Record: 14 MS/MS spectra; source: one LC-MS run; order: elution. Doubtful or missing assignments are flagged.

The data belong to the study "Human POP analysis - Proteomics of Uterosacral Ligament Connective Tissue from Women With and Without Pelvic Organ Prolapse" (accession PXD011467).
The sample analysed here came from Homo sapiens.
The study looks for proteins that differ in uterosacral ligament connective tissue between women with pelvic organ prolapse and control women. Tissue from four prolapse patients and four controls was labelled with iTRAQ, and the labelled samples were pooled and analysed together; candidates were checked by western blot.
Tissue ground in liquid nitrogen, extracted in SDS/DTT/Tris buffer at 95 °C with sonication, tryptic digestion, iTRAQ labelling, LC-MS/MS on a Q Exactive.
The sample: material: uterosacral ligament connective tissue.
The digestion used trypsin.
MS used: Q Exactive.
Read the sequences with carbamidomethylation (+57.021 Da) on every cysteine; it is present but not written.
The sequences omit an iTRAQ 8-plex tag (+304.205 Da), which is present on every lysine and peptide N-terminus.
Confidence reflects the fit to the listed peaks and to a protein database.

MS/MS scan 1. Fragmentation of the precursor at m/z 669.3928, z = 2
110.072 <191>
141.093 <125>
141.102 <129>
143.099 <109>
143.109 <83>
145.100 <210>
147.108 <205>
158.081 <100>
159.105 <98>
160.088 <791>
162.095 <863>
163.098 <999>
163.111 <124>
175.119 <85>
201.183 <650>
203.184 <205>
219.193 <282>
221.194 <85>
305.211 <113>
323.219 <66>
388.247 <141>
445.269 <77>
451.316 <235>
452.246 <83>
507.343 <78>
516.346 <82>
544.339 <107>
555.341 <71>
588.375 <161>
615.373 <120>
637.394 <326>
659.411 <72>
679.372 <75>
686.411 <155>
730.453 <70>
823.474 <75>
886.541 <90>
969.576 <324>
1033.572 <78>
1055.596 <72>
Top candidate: M(+15.99)GVAAHK
Estimated confidence: good
Cleavages seen: 5 of 6
Interpreted peaks: prec-CH4SO^2 at 637.39; y1 at 451.32; Imm-H at 110.07; y2 at 588.38; b5-CH4SO at 686.41; b4-CH4SO at 615.37; cleaved tag at 305.21; b3-CH4SO at 544.34; y6 at 886.54; b1 at 452.25; b2-CH4SO at 445.27; b4 at 679.37; b6-CH4SO at 823.47; y3 at 659.41; y4 at 730.45

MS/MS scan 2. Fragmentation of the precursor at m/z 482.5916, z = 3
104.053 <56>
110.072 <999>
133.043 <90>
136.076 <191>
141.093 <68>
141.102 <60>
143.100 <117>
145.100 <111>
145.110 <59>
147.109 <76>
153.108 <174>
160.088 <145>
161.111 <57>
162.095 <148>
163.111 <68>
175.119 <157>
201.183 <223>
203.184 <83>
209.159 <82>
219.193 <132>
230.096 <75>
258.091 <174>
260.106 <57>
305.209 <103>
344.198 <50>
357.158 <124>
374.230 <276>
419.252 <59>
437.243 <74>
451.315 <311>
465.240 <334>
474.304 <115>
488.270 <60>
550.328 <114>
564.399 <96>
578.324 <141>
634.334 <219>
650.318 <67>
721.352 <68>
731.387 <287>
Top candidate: CLHPCVISR
Estimated confidence: firm
Cleavages seen: 6 of 8
Interpreted peaks: Imm-H at 110.07; b1 at 465.24; y6 at 731.39; y5 at 634.33; int. PC at 258.09; y1 at 175.12; b2 at 578.32; int. PCV at 357.16; y4 at 474.30; a2 at 550.33; Imm-C(cam) at 133.04; int. PC-CO at 230.10; a1 at 437.24; int. CV at 260.11

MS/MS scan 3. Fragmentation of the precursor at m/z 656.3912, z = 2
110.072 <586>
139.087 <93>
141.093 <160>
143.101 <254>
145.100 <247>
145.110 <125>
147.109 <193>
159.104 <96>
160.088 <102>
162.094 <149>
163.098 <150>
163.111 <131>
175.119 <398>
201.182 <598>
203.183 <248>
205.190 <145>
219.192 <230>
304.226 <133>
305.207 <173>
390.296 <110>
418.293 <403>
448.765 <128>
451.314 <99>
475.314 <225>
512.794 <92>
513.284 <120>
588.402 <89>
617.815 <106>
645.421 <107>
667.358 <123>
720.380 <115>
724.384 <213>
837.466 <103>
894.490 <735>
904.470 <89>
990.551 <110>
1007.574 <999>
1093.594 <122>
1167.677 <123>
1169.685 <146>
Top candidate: LGLGHNQIR
Estimated confidence: firm
Cleavages seen: 7 of 8
Interpreted peaks: y8 at 894.49; Imm-H at 110.07; b1 at 418.29; y1 at 175.12; b2 at 475.31; y6 at 724.38; b6^2 at 448.77; y5 at 667.36; y4-NH3 at 513.28; a1 at 390.30; b4 at 645.42; y7 at 837.47; b7^2 at 512.79; b3 at 588.40

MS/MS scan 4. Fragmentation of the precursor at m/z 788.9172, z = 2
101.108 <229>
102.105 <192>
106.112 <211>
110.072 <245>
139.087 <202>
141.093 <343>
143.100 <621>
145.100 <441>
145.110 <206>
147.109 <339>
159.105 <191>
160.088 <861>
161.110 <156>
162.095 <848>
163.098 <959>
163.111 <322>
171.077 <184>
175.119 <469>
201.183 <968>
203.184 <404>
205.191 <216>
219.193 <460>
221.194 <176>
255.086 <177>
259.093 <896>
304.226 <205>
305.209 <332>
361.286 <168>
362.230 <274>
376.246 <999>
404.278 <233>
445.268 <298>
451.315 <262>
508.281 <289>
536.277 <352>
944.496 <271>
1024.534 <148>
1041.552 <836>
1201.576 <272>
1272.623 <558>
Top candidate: ACPPGTAACLVR
Estimated confidence: good
Cleavages seen: 4 of 11
Interpreted peaks: b1 at 376.25; y10 at 1041.55; y1 at 175.12; b2 at 536.28; cleaved tag at 305.21; a2 at 508.28; y11 at 1201.58; y9 at 944.50; y10-NH3 at 1024.53

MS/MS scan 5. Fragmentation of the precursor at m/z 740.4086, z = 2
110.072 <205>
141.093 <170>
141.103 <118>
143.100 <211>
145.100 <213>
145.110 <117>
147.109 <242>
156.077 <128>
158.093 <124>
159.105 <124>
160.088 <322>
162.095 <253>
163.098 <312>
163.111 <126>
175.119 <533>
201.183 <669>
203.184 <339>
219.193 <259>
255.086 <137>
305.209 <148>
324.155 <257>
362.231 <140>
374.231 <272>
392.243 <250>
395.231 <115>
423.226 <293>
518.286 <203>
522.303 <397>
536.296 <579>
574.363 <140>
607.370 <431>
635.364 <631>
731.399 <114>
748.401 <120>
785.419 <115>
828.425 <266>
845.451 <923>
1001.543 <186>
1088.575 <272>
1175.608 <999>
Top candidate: SSGVPPEVFTR
Estimated confidence: firm
Cleavages seen: 7 of 10
Interpreted peaks: y7 at 845.45; b4 at 635.36; b3 at 536.30; y1 at 175.12; a4 at 607.37; y4 at 522.30; y7^2 at 423.23; y10 at 1088.58; y7-NH3 at 828.43; int. PPE at 324.16; b1 at 392.24; b3-H2O at 518.29; y9 at 1001.54; y1-NH3 at 158.09; y6 at 748.40; prec-H2O^2 at 731.40

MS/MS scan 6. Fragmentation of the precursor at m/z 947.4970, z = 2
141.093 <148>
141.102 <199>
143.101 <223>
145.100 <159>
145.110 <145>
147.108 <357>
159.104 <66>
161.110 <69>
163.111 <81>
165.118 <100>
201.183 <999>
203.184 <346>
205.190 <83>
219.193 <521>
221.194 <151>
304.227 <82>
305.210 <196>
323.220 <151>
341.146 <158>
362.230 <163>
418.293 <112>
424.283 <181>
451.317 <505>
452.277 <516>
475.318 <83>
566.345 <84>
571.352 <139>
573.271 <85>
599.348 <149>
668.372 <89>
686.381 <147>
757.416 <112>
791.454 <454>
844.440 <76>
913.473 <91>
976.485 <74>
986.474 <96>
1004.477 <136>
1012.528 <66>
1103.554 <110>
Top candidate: FFSASCVPGADK
Estimated confidence: firm
Cleavages seen: 9 of 11
Interpreted peaks: b1 at 452.28; y1 at 451.32; y5 at 791.45; cleaved tag at 305.21; a1 at 424.28; int. PGAD at 341.15; b2 at 599.35; b3 at 686.38; a2 at 571.35; b6 at 1004.48; b4 at 757.42; b7 at 1103.55; b6-H2O at 986.47; b3-H2O at 668.37; y2 at 566.35; b5 at 844.44; a6 at 976.49

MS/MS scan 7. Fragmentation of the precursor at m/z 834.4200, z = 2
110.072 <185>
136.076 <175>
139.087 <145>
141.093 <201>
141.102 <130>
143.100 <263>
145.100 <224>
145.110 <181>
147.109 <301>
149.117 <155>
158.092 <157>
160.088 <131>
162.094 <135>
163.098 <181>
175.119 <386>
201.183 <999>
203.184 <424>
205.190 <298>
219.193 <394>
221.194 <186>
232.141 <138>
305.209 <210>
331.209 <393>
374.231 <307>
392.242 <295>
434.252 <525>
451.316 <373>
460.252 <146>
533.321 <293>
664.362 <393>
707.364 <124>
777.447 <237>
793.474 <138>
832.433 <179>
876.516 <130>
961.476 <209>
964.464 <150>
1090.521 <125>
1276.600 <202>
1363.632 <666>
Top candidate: SWEEQMIEVGR
Estimated confidence: firm
Cleavages seen: 9 of 10
Interpreted peaks: y3 at 331.21; y1 at 175.12; b1 at 392.24; y8 at 961.48; y10 at 1276.60; y7 at 832.43; y1-NH3 at 158.09; b5 at 964.46; y4 at 460.25; y2 at 232.14; y9 at 1090.52; b3 at 707.36

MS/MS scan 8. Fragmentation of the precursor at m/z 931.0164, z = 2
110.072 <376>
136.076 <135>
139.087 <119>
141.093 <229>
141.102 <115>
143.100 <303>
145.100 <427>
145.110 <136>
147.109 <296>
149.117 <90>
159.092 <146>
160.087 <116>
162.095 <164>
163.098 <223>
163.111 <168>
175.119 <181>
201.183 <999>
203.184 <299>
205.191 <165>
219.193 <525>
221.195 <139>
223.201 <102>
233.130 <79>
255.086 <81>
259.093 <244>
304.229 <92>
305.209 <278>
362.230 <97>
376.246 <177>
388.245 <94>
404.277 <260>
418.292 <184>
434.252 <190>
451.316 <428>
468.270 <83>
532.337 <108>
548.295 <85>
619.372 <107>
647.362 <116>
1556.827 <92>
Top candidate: EGGVTFTWVEK
Estimated confidence: good
Cleavages seen: 4 of 10
Interpreted peaks: y1 at 451.32; b1 at 434.25; Imm-W at 159.09; b4 at 647.36; a4 at 619.37; b3 at 548.30

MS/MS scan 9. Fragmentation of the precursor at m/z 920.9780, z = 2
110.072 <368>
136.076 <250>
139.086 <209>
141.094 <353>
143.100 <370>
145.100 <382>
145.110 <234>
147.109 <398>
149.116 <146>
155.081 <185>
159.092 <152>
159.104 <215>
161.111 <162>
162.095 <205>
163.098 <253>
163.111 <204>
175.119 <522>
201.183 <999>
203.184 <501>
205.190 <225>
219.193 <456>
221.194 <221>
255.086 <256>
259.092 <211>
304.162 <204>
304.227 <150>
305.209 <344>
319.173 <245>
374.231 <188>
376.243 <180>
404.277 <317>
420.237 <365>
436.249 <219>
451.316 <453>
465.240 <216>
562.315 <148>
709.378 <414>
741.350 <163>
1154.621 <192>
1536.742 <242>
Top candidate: CFELQALLEEER
Estimated confidence: good
Cleavages seen: 4 of 11
Interpreted peaks: y1 at 175.12; b1 at 465.24; y2 at 304.16; b3 at 741.35

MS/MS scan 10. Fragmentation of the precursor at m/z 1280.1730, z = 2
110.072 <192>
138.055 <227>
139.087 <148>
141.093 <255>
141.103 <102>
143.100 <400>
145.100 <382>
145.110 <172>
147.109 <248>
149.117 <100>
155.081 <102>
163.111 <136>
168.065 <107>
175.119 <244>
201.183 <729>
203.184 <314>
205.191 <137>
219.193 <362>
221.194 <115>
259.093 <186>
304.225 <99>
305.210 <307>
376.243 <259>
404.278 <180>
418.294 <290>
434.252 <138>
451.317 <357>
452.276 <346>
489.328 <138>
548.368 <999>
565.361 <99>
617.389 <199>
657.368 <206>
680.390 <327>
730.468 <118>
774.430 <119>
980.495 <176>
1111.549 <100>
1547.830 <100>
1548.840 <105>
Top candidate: FLDGNEMTLADCNLLPK
Estimated confidence: good
Cleavages seen: 7 of 16
Interpreted peaks: y2 at 548.37; y1 at 451.32; b1 at 452.28; b3 at 680.39; cleaved tag at 305.21; b6 at 980.50; b7 at 1111.55; b2 at 565.36

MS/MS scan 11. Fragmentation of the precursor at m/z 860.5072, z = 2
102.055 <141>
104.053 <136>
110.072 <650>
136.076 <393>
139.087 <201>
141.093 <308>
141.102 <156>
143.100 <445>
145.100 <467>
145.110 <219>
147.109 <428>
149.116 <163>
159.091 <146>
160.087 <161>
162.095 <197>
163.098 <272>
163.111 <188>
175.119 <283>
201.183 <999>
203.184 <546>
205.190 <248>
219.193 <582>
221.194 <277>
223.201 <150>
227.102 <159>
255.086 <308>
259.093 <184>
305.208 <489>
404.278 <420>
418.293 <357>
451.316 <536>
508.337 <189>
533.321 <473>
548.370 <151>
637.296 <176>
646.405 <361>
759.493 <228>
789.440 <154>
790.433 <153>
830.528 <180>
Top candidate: VELIAYFEK
Estimated confidence: firm
Cleavages seen: 6 of 8
Interpreted peaks: y1 at 451.32; b2 at 533.32; b1 at 404.28; Imm-Y at 136.08; b3 at 646.41; b4 at 759.49; b5 at 830.53; Imm-E at 102.06

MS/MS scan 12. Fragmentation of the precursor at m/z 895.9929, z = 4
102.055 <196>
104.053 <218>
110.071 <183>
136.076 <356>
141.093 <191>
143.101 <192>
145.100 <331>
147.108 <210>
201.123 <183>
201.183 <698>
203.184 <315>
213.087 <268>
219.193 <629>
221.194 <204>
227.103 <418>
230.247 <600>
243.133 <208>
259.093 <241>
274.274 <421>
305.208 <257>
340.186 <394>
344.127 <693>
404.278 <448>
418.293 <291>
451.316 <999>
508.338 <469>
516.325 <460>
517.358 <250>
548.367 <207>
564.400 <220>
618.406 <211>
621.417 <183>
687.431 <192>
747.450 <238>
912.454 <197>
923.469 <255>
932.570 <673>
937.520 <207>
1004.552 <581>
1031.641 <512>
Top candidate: VLSTLNVLVTPELLETGVECTASNDLGK
Estimated confidence: good
Cleavages seen: 8 of 27
Interpreted peaks: y1 at 451.32; b6 at 932.57; b7 at 1031.64; y2 at 508.34; b1 at 404.28; int. PEL at 340.19; b2 at 517.36; y6 at 937.52; Imm-E at 102.06; b4-H2O at 687.43; y3 at 621.42

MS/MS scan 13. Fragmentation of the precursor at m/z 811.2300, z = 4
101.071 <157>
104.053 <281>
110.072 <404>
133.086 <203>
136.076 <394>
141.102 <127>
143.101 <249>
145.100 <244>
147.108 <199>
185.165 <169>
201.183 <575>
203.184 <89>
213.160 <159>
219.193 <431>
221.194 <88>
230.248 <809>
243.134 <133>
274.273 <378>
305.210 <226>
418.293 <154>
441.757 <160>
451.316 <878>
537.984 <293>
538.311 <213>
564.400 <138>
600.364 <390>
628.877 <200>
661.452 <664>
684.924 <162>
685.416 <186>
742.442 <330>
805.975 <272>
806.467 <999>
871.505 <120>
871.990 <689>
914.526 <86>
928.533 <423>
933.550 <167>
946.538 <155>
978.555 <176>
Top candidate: KVTFNGLNQMIVIELGTNPLK
Estimated confidence: good
Cleavages seen: 5 of 20
Interpreted peaks: y1 at 451.32; y3 at 661.45; y14-H2O^2 at 928.53; Imm-M at 104.05; b9^2 at 805.98; cleaved tag at 305.21; y10-H2O^2 at 685.42; b7^2 at 684.92; Imm-Q at 101.07; y2 at 564.40

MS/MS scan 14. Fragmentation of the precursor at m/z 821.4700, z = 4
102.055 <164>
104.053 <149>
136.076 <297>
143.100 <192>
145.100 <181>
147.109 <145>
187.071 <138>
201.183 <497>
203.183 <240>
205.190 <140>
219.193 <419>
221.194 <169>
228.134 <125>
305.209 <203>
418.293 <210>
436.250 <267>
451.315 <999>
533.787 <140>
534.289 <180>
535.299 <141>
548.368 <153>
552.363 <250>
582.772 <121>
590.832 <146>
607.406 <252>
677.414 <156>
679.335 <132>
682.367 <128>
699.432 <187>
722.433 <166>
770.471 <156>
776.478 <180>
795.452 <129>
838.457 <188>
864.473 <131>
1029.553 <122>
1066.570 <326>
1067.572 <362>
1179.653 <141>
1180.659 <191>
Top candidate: TISAVGEQLLPTVEHLQLELDQLK
Estimated confidence: tentative
Interpreted peaks: y1 at 451.32; b5 at 776.48; Imm-E at 102.06; b4 at 677.41